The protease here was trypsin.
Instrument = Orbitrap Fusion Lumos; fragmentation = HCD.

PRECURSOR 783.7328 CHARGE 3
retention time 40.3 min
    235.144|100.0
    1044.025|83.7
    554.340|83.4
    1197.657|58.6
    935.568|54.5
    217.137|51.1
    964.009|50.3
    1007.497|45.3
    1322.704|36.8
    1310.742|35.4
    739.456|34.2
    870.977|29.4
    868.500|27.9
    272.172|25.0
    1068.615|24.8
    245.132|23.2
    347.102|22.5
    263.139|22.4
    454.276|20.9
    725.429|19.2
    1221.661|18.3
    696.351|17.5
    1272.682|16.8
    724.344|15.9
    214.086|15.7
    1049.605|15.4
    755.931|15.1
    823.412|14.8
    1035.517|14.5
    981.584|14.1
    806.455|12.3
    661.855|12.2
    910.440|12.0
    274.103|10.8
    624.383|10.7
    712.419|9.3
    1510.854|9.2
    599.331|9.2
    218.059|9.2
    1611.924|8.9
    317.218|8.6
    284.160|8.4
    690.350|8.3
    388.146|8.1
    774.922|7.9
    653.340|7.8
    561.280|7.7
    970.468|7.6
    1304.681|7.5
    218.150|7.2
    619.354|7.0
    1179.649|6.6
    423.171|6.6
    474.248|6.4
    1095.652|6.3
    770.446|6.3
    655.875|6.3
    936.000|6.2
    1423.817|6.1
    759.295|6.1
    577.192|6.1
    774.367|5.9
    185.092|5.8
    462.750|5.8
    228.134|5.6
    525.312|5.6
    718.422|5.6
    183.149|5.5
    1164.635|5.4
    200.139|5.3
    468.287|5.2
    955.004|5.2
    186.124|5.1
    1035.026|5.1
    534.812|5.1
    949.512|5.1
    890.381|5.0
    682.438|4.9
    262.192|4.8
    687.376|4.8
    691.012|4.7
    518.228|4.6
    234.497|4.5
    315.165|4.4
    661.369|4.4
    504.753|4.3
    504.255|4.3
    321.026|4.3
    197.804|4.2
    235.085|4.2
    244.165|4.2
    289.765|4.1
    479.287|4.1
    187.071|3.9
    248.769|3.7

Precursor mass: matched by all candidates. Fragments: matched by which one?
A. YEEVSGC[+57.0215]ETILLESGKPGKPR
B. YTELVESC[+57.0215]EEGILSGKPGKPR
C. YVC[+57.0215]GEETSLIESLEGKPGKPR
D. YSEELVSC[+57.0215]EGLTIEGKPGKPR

YVC[+57.0215]GEETSLIESLEGKPGKPR, listed as C. How many b and y ions does each candidate match? 6 for A, 4 for B, 22 for C and 6 for D.

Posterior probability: 0.99
Fragment ions: y2+ (272.172); y5+ (554.340); y6+ (682.438); y7+ (739.456); y8+ (868.500); y9+ (981.584); y10+ (1068.615); y10++ (534.812); y11+ (1197.657); y11++ (599.331); y12+ (1310.742); y12++ (655.875); y13+ (1423.817); y13++ (712.419); y14+ (1510.854); y14++ (755.931); y15++ (806.455); y16++ (870.977); y18++ (964.009); y19++ (1044.025); y19+++ (696.351); b2+ (263.139); b3+ (423.171); y11-H2O+ (1179.649); y18-H2O++ (955.004); y19-H2O++ (1035.026); y19-NH3++ (1035.517); b2-H2O+ (245.132); a2+ (235.144); GK internal (186.124); GE internal (187.071); C[+57.0215]G internal (218.059); EGK internal (315.165); C[+57.0215]GE internal (347.102)